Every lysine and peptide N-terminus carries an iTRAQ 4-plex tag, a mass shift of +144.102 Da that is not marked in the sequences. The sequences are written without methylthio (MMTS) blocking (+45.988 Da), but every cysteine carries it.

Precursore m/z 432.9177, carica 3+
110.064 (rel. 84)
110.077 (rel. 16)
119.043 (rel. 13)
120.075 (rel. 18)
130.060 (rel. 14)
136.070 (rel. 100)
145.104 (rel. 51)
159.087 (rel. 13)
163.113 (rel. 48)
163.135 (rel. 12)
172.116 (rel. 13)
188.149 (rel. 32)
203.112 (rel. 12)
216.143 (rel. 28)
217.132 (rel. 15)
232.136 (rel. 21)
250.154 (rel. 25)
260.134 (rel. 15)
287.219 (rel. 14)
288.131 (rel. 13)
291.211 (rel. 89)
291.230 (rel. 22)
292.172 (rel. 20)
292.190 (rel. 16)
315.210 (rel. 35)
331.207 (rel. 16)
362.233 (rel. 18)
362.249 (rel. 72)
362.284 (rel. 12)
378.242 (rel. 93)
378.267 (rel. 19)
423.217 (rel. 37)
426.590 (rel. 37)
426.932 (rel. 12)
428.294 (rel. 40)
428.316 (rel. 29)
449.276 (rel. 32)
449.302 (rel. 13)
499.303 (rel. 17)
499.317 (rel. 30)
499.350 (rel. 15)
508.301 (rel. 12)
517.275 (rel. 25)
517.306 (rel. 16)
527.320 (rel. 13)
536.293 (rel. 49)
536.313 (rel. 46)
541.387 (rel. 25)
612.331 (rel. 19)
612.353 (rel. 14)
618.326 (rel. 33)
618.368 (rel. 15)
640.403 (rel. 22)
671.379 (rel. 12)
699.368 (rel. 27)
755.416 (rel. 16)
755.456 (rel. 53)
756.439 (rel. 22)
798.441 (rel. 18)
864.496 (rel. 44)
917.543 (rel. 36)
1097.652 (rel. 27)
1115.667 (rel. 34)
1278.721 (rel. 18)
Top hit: FMIYVHAK (99%)
Modifications: only the fixed ones
Chemical formula: C57[13C]6H97N13[15N]2O12S
Precursor error: +0.7 ppm
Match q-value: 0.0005
Residues whose order the peaks leave open: none
Ions assigned:
291.211: y1+
362.249: y2+
499.317: y3+
250.154: y3++
292.172: b1+
423.217: b2+
536.293: b3+
699.368: b4+
798.441: b5+
508.301: a3+

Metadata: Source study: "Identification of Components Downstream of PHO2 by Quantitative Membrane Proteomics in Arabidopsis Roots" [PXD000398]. The sample comes from Arabidopsis thaliana. The study searched for proteins downstream of the ubiquitin-conjugating enzyme PHO2 in Arabidopsis roots. It used iTRAQ-labelled quantitative membrane proteomics, comparing wild type and the pho2 mutant under two phosphate growth conditions, with SCX-fractionated replicate sets. Sample details: material: root; fraction: SCX fraction 48. Proteolysis was carried out with trypsin. Note that the instrument was TripleTOF 5600.